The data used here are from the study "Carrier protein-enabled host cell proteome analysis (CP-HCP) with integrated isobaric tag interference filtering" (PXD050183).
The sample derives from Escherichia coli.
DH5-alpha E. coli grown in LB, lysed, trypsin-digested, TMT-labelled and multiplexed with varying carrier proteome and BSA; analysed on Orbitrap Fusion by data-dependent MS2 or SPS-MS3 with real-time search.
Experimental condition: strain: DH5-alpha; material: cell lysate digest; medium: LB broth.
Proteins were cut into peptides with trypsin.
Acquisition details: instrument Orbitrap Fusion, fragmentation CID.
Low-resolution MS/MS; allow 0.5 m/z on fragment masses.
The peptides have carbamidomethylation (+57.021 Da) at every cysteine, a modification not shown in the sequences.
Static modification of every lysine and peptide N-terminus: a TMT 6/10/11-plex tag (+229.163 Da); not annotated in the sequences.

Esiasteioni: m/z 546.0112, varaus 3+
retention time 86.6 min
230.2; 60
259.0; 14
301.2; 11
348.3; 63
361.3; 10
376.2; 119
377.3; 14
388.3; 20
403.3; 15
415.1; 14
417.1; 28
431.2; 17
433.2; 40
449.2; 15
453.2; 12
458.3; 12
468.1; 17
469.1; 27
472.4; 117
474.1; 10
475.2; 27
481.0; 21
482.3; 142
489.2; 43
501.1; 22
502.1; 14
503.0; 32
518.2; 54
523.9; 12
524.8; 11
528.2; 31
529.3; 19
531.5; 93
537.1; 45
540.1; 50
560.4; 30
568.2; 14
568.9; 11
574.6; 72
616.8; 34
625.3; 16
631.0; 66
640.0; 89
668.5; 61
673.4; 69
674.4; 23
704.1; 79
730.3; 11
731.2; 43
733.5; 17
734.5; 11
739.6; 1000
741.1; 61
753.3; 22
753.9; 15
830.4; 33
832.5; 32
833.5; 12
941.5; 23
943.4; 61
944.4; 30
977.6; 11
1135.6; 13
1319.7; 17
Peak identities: [(376.2, "y1"), (489.2, "y2"), (560.4, "y3"), (673.4, "y4"), (469.1, "y6++"), (1135.6, "y8"), (668.5, "y10++"), (388.3, "b2"), (501.1, "b3"), (482.3, "b7++"), (631.0, "b10++"), (472.4, "y2-NH3"), (540.1, "precursor-H2O+++"), (377.3, "y1 isotope"), (674.4, "y4 isotope")]
Putative peptide: ASLPTIELALK and a sodium ion in place of a proton (+21.982 Da), position not fixed by the fragments (90%)
Protein match: Phosphoglycerate kinase (pgk, Q8XD03) | Protein positions: 39-49 | Protein's organism: Escherichia coli | Measured neutral mass: 1635.012 Da